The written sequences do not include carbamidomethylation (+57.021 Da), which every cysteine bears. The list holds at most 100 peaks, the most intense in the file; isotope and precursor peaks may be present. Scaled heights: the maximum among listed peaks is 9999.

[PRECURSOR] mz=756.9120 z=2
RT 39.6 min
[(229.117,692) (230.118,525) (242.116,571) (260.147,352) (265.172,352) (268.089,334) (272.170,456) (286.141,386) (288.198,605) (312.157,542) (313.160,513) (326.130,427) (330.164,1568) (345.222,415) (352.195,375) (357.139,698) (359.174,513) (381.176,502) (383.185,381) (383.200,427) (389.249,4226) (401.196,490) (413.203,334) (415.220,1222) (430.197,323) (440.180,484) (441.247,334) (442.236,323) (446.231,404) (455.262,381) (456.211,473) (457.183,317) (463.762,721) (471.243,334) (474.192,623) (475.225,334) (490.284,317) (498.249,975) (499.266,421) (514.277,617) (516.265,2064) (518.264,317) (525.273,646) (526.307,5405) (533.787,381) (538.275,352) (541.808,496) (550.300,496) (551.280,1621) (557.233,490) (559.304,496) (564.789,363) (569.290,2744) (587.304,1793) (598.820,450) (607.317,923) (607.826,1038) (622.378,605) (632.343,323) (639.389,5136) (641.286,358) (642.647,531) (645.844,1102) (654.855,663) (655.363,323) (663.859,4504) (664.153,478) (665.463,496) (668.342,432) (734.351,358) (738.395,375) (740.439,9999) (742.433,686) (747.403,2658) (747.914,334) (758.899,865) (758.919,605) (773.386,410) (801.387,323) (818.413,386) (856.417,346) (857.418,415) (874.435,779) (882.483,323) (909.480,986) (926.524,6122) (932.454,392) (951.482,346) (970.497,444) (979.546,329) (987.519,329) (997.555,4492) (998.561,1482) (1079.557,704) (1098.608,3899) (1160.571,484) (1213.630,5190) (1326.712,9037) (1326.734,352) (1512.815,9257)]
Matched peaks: 229.117 is int. ID; 288.198 is y_2; 312.157 is int. IDT-H2O; 330.164 is int. IDT; 352.195 is int. TIH; 389.249 is y_3; 415.220 is b_4; 463.762 is y_7^2; 498.249 is b_5-H2O; 516.265 is b_5; 526.307 is y_4; 538.275 is int. WTIH; 559.304 is a_6; 569.290 is b_6-H2O; 587.304 is b_6; 607.317 is y_10^2; 639.389 is y_5; 654.855 is y_11-H2O^2; 655.363 is y_11-H2O^2 iso1; 663.859 is y_11^2; 740.439 is y_6; 747.914 is prec-H2O^2; 773.386 is b_7; 856.417 is b_8-H2O; 874.435 is b_8; 909.480 is y_7-NH3; 926.524 is y_7; 979.546 is y_8-H2O; 987.519 is b_9; 997.555 is y_8; 998.561 is y_8 iso1; 1098.608 is y_9; 1213.630 is y_10; 1326.712 is y_11; 1512.815 is prec
Proposed peptides:
  SVIDTAWTIHTLR, 99%
Molecular formula: C68H109N19O20
Theoretical neutral mass: 1511.8096 Da
Precursor mass error: -0.1 ppm
Matched intensity: 72%
Backbone bonds with an ion: 10 of 12
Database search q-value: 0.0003
Cleavage: one end was not made by the enzyme
Residues the ladder does not order: S1-V2, L12-R13

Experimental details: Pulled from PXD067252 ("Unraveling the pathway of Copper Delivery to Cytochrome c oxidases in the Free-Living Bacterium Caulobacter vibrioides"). The sample was obtained from Caulobacter vibrioides NA1000. Sample details: strain: NA1000; material: whole cells. Proteins were cut into peptides with trypsin. The spectra were recorded on timsTOF Pro.